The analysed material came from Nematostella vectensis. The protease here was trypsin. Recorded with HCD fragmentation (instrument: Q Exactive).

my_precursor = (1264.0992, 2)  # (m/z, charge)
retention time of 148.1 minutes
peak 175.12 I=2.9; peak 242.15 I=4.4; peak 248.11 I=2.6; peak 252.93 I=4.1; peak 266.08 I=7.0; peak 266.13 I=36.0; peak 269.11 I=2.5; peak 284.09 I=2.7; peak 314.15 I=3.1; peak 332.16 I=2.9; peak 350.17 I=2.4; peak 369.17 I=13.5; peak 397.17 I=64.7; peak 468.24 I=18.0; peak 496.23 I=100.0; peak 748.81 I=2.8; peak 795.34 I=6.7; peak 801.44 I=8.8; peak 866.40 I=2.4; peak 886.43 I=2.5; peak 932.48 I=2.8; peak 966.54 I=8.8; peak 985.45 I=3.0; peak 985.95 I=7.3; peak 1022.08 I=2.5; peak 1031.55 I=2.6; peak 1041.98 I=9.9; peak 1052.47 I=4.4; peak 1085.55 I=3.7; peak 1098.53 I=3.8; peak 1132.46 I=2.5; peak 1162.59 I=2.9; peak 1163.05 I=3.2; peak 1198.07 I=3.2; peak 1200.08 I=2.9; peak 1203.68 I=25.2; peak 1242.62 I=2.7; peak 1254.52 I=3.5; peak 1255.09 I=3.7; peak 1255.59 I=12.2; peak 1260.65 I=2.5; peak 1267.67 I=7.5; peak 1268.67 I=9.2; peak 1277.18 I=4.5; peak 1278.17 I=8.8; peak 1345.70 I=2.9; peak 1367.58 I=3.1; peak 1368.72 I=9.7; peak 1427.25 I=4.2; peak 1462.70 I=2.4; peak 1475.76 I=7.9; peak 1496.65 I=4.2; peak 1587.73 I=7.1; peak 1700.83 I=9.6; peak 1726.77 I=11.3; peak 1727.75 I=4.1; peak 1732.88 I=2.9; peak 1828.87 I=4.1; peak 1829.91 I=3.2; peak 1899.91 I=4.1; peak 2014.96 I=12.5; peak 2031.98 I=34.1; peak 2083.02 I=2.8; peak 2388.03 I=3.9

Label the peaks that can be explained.
y3 +QAN	332.16
y7	801.44
y9 +MV	1031.55
y13	1475.76
y16 +AGE	1732.88
y19 +PSD	2031.98
y22^2 +HMV	1200.08
b3 +AGH	266.13
b4 +M	397.17
b5 +V	496.23
b8 +PSD	795.34
b13	1254.52
b15 +LE	1496.65
b17 +MV	1726.77
b19^2 +KD	985.45
b20^2 +I	1041.98
b21^2 +I	1098.53
b23^2 +QA	1198.07
y3-H2O	314.15
y19-NH3	2014.96
b3-H2O	248.11
a4	369.17
a5	468.24
precursor-H2O^2	1255.09
precursor-NH3^2	1255.59
int. IQ	242.15
int. HM	269.11

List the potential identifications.
AGHMVPSDAGEMALEMVKDIIQAN - 99%

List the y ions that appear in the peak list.
y3, y7, y9, y13, y16, y19 and y22.

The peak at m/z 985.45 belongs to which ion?
Peak m/z 985.45 -> b19^2: the first 19 residues (AGHMVPSDAGEMALEMVKD), charge 2+.